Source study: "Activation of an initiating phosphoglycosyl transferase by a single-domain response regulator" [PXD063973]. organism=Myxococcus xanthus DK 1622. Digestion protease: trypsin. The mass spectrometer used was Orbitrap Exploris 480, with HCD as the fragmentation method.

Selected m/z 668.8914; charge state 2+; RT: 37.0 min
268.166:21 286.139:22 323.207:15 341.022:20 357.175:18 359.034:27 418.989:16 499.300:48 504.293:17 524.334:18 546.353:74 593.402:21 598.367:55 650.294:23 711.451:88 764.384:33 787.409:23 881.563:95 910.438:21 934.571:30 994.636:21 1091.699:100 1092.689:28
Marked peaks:
y5	499.300
y6	598.367
y7	711.451
y9	881.563
y10	994.636
y11	1091.699
y11^2	546.353
internal PLG	268.166
internal PLGLLV	593.402
Candidate: MNPLGLLVVGAPR (confidence 0.99)
Mods: none
Explained intensity: 63%
Cleavages seen: 6 of 12